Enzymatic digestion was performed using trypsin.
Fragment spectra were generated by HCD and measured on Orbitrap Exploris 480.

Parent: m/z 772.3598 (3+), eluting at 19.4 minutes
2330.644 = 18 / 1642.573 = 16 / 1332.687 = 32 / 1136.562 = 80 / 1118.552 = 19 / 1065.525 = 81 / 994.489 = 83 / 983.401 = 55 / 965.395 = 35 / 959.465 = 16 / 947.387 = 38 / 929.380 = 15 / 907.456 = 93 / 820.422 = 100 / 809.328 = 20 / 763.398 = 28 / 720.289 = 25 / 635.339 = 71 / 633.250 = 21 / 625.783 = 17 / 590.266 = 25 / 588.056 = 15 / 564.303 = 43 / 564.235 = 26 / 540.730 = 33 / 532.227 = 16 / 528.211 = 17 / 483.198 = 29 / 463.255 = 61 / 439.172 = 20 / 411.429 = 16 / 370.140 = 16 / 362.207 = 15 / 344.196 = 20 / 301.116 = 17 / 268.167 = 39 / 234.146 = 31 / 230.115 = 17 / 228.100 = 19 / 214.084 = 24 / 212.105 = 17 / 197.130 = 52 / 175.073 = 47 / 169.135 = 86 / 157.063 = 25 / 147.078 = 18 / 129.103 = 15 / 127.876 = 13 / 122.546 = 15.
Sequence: SSGSSSASSSSAPVAASSGQATTQSK
ID confidence: 99%
Chemical formula: C89H151N29O43
Matched intensity: 77%
Bonds covered: 14 of 25
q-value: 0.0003
Neutral mass: 2314.058 Da
Specificity: one end was not made by the enzyme
Assignments: y2+ = 234.146, y3+ = 362.207, y4+ = 463.255, y5+ = 564.303, y6+ = 635.339, y7+ = 763.398, y8+ = 820.422, y9+ = 907.456, y10+ = 994.489, y11+ = 1065.525, y12+ = 1136.562, y14+ = 1332.687, b2+ = 175.073, b7+ = 564.235, b12+ = 983.401, y1-H2O+ = 129.103, y3-H2O+ = 344.196, y12-H2O+ = 1118.552, b2-H2O+ = 157.063, b3-H2O+ = 214.084, b4-H2O+ = 301.116, b8-H2O+ = 633.250, b9-H2O+ = 720.289, b12-H2O+ = 965.395, a2+ = 147.078, PV-CO internal = 169.135, PV internal = 197.130, TQ-H2O internal = 212.105, TQ internal = 230.115, APV internal = 268.167